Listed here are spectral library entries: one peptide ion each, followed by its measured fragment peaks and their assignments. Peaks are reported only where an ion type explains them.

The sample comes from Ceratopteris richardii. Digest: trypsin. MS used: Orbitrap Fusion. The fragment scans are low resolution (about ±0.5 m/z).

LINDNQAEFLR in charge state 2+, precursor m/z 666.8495
pico 341.18 intens. 1267 b3
pico 435.29 intens. 2620 y3
pico 456.16 intens. 906 b4
pico 553.81 intens. 3801 y9++
pico 564.36 intens. 2371 y4
pico 570.28 intens. 939 b5
pico 610.35 intens. 1184 y10++
pico 618.28 intens. 1103 y5-NH3
pico 635.35 intens. 2646 y5
pico 636.27 intens. 1324 y5 isotope
pico 657.46 intens. 10000 p-H2O++
pico 698.38 intens. 985 b6
pico 877.41 intens. 1858 y7
pico 878.50 intens. 984 y7 isotope
pico 898.50 intens. 1186 b8
pico 992.45 intens. 1230 y8
pico 1106.44 intens. 6025 y9
pico 1107.52 intens. 3708 y9 isotope
pico 1158.52 intens. 920 b10
Estimated probability: 99%

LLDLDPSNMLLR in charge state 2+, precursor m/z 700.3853
pico 342.26 intens. 1528 b3
pico 427.41 intens. 981 a4
pico 455.30 intens. 1014 b4
pico 570.39 intens. 5098 b5
pico 571.39 intens. 1191 b5 isotope
pico 691.35 intens. 4944 p-H2O++
pico 830.50 intens. 10000 y7
pico 831.40 intens. 3389 y7 isotope
pico 945.47 intens. 2830 y8
pico 946.48 intens. 1573 y8 isotope
pico 1058.42 intens. 3035 y9
pico 1173.57 intens. 3777 y10
pico 1174.65 intens. 1300 y10 isotope
Estimated probability: 99%

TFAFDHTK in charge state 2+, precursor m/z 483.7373
pico 221.13 intens. 1720 a2
pico 249.17 intens. 911 b2
pico 320.19 intens. 337 b3
pico 359.77 intens. 222 y6++
pico 433.39 intens. 363 y7++
pico 474.91 intens. 10000 p-H2O++
pico 500.22 intens. 240 y4
pico 647.28 intens. 839 y5
pico 648.28 intens. 248 y5 isotope
pico 700.29 intens. 284 y6-H2O
pico 718.30 intens. 3855 y6
Estimated probability: 99%